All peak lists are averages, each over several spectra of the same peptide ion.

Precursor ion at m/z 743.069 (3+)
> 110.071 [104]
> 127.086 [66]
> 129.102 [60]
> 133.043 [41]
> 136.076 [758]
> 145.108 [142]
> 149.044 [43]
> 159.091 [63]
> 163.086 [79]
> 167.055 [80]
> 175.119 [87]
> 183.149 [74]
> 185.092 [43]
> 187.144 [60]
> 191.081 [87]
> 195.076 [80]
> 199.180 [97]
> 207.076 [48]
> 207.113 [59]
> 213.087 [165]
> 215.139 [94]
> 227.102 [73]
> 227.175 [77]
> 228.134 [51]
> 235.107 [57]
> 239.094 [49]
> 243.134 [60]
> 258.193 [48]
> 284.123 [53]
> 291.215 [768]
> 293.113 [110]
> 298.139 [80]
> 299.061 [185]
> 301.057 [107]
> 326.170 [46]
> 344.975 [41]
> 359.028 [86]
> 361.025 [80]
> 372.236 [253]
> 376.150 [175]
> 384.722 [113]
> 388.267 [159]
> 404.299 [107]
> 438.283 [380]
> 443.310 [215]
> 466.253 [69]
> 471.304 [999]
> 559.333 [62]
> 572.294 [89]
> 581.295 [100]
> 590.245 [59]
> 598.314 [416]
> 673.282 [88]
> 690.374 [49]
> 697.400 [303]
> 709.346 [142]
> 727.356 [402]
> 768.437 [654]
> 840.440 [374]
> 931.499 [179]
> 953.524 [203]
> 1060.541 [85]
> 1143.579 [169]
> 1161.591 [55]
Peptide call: (itraq4)-INVPEAYETLLLEC(cam)FK(itraq4) - 0.99
Mods: an iTRAQ 4-plex tag on the N-terminus, carbamidomethylation on C14 and an iTRAQ 4-plex tag on K16
Theoretical neutral mass: 2226.1850 Da
Intensity explained: 73%
From protein: Bifunctional glucose-6-phosphate 1-dehydrogenase/6-phosphogluconolactonase (GluPho, Q8IKU0)
Protein positions: 814-829
Organism: Plasmodium falciparum
Stretches of unproven order: P4-E5
Assignments: 133.043 is imm(C(cam)); 136.076 is imm(Y); 145.108 is cleaved tag; 187.144 is internal-TL-CO; 199.180 is internal-LL-CO; 207.113 is internal-AY-CO; 215.139 is internal-TL; 227.102 is internal-PE; 227.175 is internal-LL; 235.107 is internal-AY; 243.134 is internal-LE; 258.193 is b(1)+; 291.215 is y(1)+; 293.113 is internal-YE; 298.139 is internal-PEA; 326.170 is internal-VPE; 372.236 is b(2)+; 438.283 is y(2)+; 443.310 is a(3)+; 471.304 is b(3)+; 590.245 is internal-PEAYE; 598.314 is y(3)+; 697.400 is b(5)+; 709.346 is y(4)-H2O+; 727.356 is y(4)+; 768.437 is b(6)+; 840.440 is y(5)+; 931.499 is b(7)+; 953.524 is y(6)+; 1060.541 is b(8)+; 1143.579 is b(9)-H2O+; 1161.591 is b(9)+

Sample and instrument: The origin of the sample is Plasmodium falciparum. Fragment ions were generated by HCD.